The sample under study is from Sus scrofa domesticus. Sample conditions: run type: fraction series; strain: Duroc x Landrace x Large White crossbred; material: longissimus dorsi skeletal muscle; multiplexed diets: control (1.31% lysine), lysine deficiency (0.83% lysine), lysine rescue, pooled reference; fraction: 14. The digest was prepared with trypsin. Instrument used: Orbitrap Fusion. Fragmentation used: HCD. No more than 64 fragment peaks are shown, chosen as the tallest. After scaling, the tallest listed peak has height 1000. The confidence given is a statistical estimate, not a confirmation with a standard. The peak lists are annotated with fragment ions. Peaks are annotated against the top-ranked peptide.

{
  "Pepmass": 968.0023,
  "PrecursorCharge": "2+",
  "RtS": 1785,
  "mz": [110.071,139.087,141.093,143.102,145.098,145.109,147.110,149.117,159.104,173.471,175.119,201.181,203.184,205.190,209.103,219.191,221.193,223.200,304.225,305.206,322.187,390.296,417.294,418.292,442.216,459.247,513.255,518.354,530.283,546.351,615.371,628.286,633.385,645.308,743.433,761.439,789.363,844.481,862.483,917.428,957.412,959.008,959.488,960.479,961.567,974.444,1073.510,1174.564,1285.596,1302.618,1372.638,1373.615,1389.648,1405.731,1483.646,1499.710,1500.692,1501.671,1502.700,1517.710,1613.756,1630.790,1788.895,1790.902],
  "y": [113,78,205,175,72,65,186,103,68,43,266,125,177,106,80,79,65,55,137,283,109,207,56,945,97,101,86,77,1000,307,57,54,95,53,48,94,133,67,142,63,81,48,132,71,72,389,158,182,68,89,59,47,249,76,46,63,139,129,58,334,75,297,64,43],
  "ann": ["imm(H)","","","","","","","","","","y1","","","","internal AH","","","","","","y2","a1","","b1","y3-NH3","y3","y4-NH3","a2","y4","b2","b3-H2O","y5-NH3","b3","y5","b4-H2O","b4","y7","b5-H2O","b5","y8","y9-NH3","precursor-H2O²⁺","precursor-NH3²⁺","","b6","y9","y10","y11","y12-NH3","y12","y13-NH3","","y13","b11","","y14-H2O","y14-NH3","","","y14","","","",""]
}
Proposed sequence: (itraq8)-IQSQTVGQGSDAHFR
Probability correct: 99%
Next best: nothing close
Calculated mass: 1933.9913 Da; Backbone bonds with an ion: 13 of 14; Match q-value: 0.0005; Precursor neutral mass: 1933.990 Da; Residues whose order the peaks leave open: G9-S10